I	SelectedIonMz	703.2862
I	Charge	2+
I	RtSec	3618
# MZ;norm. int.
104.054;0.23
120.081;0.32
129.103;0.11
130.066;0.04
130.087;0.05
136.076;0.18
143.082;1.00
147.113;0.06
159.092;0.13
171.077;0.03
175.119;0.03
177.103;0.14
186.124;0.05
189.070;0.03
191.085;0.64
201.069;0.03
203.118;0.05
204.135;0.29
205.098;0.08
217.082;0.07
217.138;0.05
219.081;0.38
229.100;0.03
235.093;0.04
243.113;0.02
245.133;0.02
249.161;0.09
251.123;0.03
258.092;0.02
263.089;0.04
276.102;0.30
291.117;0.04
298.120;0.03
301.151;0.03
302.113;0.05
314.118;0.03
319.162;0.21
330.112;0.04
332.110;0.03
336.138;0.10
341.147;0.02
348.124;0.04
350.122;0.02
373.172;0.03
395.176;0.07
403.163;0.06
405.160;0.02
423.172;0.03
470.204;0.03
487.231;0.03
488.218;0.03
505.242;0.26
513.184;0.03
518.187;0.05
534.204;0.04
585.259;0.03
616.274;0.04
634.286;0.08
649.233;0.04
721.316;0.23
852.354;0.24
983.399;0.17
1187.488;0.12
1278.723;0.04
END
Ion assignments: 147.113 = y1+ | 204.135 = y2+ | 319.162 = y3+ | 505.242 = y4+ | 634.286 = y5+ | 721.316 = y6+ | 852.354 = y7+ | 983.399 = y8+ | 1187.488 = y10+ | 219.081 = b2+ | 276.102 = b3+ | 423.172 = b4+ | 129.103 = y1-H2O+ | 130.087 = y1-NH3+ | 186.124 = y2-H2O+ | 301.151 = y3-H2O+ | 487.231 = y4-H2O+ | 488.218 = y4-NH3+ | 616.274 = y5-H2O+ | 201.069 = b2-H2O+ | 258.092 = b3-H2O+ | 405.160 = b4-H2O+ | 191.085 = a2+ | 395.176 = a4+ | 177.103 = int(GF-CO) | 189.070 = int(MG) | 205.098 = int(GF) | 217.082 = int(SE) | 235.093 = int(MM-CO) | 263.089 = int(MM) | 302.113 = int(WD) | 330.112 = int(MSE-H2O) | 332.110 = int(MMS-H2O) | 336.138 = int(MGF) | 348.124 = int(MSE) | 350.122 = int(MMS) | 403.163 = int(SEW) | 518.187 = int(SEWD) | 534.204 = int(MSEW) | 104.054 = imm(M) | 120.081 = imm(F) | 159.092 = imm(W)
Proposed sequence: SMGFMMSEWDGK
P(correct): 0.99
Formula: C60H88N14O19S3
Theoretical neutral mass: 1404.5512 Da
Mass error: +4.7 ppm
Explained intensity: 73%
Backbone bonds with an ion: 10 of 11
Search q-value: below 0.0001
Protein: V-type ATP synthase beta chain (atpB, A0AA87NU40)
Measured neutral mass: 1404.558 Da
Residues the ladder does not order: S1-M2

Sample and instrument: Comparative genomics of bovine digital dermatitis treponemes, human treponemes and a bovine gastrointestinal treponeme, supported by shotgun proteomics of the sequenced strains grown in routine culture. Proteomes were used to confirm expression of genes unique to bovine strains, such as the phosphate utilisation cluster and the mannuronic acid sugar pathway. The sample: material: cell pellet. Proteins were digested with trypsin. The mass spectrometer was Q Exactive.